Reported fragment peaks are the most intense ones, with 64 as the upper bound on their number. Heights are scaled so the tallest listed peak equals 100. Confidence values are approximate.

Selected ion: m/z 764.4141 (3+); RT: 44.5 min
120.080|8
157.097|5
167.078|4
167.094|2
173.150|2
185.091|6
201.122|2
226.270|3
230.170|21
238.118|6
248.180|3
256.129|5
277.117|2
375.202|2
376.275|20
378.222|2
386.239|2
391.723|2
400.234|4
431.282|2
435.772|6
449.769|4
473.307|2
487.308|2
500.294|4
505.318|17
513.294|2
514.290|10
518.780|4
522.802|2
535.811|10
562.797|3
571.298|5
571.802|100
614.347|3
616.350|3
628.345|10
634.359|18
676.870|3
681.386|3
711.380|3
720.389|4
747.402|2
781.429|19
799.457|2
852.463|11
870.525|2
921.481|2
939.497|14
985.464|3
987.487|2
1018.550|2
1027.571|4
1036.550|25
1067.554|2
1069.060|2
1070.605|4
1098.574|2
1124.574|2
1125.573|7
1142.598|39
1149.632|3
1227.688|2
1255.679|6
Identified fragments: b_9++ 571.802, b_9 1142.598, y_7 1036.550, whole tag 230.170, y_1 376.275, y_4 781.429, y_3 634.359, y_2 505.318, y_6 939.497, y_5 852.463, b_8++ 514.290, b_10++ 628.345, imm(F) 120.080, b_9-NH3 1125.573, internal-PS 185.091, internal-PSA-H2O 238.118, b_10 1255.679, internal-PS-CO 157.097, internal-PSA 256.129, b_8 1027.571, b_7++ 449.769, b_6++ 400.234, b_12++ 720.389, y_7++ 518.780, b_9-H2O++ 562.797, b_11++ 676.870, b_5-NH3 681.386, b_12-H2O++ 711.380, y_8 1149.632, y_3-H2O 616.350, b_6 799.457, y_2-H2O 487.308, internal-TV 201.122, b_2 473.307, internal-FE 277.117, b_6-NH3++ 391.723, b_3-NH3 513.294, a_10 1227.688, y_6-H2O 921.481
Match: (tmt)-SRGPATVEDLPSAFEEK(tmt)
Chance of being right: 99%
Formula: C95[13C]8H165N23[15N]2O33; Calculated monoisotopic mass: 2290.2211 Da; Mass error: -0.3 ppm; Intensity explained: 84%; Bond coverage: 12 of 16; Protein's organism: Homo sapiens; Order not fixed by the main ion series: S1-R2, G3-T6

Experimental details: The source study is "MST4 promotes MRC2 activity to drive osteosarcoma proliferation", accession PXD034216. The material is from Homo sapiens. Recorded for this sample: strain: SaOS-2; material: osteosarcoma cells; tmt mix: MST4 overexpression and empty vector control, three replicates each. Peptides were generated by digestion with trypsin. Mass spectrometer: Orbitrap Fusion. Fragmentation method: HCD.